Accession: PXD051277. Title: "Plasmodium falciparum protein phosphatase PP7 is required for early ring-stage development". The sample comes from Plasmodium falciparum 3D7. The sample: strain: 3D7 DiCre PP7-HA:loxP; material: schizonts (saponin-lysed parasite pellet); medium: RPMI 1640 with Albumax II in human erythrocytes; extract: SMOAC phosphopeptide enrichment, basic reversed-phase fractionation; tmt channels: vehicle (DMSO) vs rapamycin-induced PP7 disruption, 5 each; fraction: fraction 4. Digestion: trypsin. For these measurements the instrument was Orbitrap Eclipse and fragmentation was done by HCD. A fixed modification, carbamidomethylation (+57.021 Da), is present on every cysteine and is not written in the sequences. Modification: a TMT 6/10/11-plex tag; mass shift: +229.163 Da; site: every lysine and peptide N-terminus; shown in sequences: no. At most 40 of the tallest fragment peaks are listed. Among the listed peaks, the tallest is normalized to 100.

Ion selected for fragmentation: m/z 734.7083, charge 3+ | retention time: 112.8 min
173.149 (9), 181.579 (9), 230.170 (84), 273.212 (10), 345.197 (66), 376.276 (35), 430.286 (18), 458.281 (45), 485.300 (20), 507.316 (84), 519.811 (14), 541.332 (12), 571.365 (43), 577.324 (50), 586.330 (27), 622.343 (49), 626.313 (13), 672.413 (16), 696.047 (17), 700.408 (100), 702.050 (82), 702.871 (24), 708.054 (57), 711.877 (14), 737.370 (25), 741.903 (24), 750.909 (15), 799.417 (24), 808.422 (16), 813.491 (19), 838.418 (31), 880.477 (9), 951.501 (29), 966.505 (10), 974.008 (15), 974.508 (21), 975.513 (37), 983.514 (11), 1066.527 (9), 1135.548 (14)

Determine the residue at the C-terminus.
Lysine (K)

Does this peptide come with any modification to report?
Yes (phosphorylation on S7).

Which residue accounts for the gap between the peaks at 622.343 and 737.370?
They sit 115.027 apart, and that matches aspartate (D) (residue mass 115.027).

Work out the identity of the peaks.
230.17: intact tag
345.20: b1
376.28: y1
430.29: a2
458.28: b2
485.30: b6²⁺
507.32: y2
519.81: b7-H3PO4²⁺
571.37: b3
577.32: b8-H3PO4²⁺
622.34: y3
626.31: b8²⁺
672.41: a4
700.41: b4
702.05: precursor-H3PO4³⁺
702.87: y10-H3PO4²⁺
737.37: y4
741.90: b11-H3PO4²⁺
799.42: b12-H3PO4²⁺
813.49: b5
838.42: y5
880.48: y13-H3PO4²⁺
951.50: y6
1066.53: y7
1135.55: y8-H3PO4

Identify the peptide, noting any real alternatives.
DIIEIRS[Phospho]DLTDDMK
Est. probability: 99%

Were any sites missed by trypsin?
Cleavage did not occur after R6; the total is 1.

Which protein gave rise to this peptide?
SNF2 helicase, putative (PF3D7_0624600, C6KT82), residues 2109 to 2122.

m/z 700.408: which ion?
m/z: 700.408 | Ion: b4 | Description: the first 4 residues (DIIE), charge 1+